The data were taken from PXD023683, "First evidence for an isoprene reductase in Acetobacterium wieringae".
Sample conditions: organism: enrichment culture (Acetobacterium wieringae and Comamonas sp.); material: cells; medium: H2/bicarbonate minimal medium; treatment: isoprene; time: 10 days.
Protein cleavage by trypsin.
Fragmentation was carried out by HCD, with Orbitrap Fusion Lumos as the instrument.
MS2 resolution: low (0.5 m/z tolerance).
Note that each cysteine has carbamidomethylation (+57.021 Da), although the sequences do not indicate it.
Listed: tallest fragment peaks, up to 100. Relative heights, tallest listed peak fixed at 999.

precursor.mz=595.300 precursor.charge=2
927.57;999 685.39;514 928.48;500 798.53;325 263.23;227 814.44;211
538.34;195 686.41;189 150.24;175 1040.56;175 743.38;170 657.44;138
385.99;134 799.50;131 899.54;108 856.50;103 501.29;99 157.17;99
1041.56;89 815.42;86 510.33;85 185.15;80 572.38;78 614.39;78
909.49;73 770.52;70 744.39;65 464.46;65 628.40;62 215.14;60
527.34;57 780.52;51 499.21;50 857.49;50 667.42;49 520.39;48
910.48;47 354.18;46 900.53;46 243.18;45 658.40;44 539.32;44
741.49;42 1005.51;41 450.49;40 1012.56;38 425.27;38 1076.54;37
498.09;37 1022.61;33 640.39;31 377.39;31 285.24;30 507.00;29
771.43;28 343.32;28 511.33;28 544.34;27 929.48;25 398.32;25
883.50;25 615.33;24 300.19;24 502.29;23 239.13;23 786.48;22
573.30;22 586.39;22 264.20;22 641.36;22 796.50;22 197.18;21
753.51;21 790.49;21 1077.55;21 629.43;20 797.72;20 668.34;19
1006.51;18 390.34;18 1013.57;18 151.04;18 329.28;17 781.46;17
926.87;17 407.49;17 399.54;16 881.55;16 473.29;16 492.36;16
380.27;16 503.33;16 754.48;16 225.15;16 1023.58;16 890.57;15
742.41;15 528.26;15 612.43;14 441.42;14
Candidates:
* LADTHFIELM | almost certain, 99%
Modified residues: none; Share of listed intensity explained: 64%; Cleavages seen: 8 of 9; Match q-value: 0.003; Observed mass: 1188.585 Da; Termini: one end was not made by the enzyme; Order taken from the database: T4-H5
Peak labels: 150.24: y1, 263.23: y2, 1005.51: y8, 1076.54: y9, 185.15: b2, 300.19: b3, 538.34: b5, 685.39: b6, 798.53: b7, 927.57: b8, 1040.56: b9, 520.39: b5-H2O, 667.42: b6-H2O, 780.52: b7-H2O, 909.49: b8-H2O, 1022.61: b9-H2O, 157.17: a2, 510.33: a5, 657.44: a6, 770.52: a7, 899.54: a8, 586.39: parent-H2O^2, 539.32: b5 iso1, 668.34: b6-H2O iso1, 686.41: b6 iso1, 781.46: b7-H2O iso1, 799.50: b7 iso1, 910.48: b8-H2O iso1, 928.48: b8 iso1, 1006.51: y8 iso1, 1023.58: b9-H2O iso1, 1041.56: b9 iso1, 1077.55: y9 iso1